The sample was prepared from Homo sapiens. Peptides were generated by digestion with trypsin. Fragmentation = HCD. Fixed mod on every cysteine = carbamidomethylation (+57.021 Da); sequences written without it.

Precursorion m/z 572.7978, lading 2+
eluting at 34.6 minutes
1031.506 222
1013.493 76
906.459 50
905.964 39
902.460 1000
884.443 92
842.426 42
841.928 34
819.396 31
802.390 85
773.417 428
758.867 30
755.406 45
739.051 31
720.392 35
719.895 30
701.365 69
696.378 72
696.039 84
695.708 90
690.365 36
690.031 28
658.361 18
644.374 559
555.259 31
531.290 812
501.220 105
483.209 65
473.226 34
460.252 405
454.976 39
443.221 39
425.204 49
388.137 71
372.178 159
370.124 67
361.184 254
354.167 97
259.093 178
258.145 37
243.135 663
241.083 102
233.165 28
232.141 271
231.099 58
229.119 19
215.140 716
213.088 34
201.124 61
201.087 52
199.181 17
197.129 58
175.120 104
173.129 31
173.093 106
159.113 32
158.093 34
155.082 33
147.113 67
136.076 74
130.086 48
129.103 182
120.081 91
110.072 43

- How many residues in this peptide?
  Residues: 10.

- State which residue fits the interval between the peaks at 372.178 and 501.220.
  Delta = 129.042; match: glutamate (E) (residue mass 129.043).

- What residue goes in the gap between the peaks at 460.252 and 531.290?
  The observed gap, 71.038, agrees with the residue mass of alanine (A), 71.037.

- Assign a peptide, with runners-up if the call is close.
  LEEELAVEGR
Certainty: firm, 99%

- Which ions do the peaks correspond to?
  y1 (175.120), y2 (232.141), y3 (361.184), y4 (460.252), y5 (531.290), y6 (644.374), y7 (773.417), y8 (902.460), y9 (1031.506), b2 (243.135), b3 (372.178), b4 (501.220), y1-NH3 (158.093), y7-H2O (755.406), y8-H2O (884.443), y9-H2O (1013.493), b3-H2O (354.167), b4-H2O (483.209), a2 (215.140), a4 (473.226), int(VE-CO) (201.124), int(VE) (229.119), int(EE-CO) (231.099), int(EE-H2O) (241.083), int(EE) (259.093), int(EEE-H2O) (370.124), int(EEE) (388.137)